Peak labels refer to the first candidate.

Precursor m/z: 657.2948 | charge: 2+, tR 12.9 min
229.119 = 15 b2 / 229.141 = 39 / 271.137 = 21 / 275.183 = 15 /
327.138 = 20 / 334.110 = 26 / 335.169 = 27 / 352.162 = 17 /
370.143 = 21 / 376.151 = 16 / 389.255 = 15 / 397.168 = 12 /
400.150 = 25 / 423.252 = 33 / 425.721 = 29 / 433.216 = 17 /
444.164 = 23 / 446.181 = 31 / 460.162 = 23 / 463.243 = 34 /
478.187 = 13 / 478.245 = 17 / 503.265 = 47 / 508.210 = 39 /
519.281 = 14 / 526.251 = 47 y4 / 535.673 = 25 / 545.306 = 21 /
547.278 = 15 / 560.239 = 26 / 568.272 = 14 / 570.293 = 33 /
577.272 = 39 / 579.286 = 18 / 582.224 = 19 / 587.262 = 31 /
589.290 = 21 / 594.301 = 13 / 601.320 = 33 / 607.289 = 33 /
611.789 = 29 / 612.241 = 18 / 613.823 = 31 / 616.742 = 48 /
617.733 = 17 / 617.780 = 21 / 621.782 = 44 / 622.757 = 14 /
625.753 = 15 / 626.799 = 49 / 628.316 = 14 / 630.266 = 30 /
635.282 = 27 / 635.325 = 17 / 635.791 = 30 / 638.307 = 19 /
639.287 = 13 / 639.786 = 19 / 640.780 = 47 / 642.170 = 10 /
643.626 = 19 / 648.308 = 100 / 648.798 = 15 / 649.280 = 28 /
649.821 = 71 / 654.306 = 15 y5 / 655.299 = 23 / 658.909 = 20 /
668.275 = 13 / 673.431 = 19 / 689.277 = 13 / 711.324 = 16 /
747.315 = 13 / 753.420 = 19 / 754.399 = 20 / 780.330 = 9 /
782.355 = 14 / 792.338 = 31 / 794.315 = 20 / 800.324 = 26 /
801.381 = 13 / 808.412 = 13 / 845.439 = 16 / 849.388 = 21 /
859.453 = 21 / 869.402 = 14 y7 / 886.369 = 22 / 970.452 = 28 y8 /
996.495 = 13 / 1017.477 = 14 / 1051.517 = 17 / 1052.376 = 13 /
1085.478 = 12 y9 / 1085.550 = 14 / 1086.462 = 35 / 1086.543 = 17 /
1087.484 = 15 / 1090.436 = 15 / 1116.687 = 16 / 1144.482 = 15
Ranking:
#1 EVDTSQQYTDK, 0.90
Theoretical neutral mass: 1312.5783 Da
Intensity explained: 6%
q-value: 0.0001
Neutral mass: 1312.575 Da
Residues whose order the peaks leave open: E1-V2, S5-Q6, Y8-K11

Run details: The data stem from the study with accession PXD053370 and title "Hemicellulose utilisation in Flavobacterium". The biological material was derived from Flavobacterium sp. F52. The sample: strain: DSM2064 (UW101); material: whole cells; medium: minimal A medium with glucose. Digestion: trypsin. Note that the instrument was Orbitrap Fusion.